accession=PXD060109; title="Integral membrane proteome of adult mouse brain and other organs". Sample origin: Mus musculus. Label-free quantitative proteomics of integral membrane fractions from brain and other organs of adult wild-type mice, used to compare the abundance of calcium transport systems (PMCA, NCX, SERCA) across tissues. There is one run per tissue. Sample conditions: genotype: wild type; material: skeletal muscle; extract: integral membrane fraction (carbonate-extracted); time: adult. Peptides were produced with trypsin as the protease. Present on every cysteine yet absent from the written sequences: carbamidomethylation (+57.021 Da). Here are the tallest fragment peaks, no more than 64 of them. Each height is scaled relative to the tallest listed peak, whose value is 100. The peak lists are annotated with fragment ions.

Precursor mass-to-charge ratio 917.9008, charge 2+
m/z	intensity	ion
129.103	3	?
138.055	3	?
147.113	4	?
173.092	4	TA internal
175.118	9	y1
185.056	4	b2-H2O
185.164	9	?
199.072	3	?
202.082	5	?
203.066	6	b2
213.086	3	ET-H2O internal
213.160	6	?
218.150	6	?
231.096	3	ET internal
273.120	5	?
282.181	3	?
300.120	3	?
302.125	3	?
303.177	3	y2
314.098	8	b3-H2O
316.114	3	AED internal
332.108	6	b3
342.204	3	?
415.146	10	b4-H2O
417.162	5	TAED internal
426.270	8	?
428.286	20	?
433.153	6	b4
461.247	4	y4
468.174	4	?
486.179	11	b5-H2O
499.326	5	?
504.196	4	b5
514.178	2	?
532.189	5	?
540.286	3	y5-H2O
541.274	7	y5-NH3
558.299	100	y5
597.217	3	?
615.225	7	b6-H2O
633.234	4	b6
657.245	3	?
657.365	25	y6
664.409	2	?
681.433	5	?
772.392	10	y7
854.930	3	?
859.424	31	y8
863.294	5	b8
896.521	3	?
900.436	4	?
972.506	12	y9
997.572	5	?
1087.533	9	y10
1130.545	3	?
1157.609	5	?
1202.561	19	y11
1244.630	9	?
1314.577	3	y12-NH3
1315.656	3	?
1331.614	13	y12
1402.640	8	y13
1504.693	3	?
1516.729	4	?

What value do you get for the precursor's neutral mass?
Result 1833.787 Da; calc: (m/z − 1.00728) × 2.

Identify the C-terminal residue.
R, that is, arginine.

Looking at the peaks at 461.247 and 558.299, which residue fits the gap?
Taking the difference yields 97.052, in agreement with proline (P), residue mass 97.053.

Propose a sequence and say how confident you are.
DSETAEDDISDVPGTQR
Confidence in the match: 0.99

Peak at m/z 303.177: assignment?
The peak at m/z 303.177 is the ion y2, which here means the last 2 residues (QR), charge 1+.

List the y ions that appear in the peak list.
y1, y2, y4, y5, y6, y7, y8, y9, y10, y11, y12 and y13.

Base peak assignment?
The signal at m/z 558.299 corresponds to y5, namely the last 5 residues (PGTQR), charge 1+.

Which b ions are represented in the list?
b2, b3, b4, b5, b6 and b8.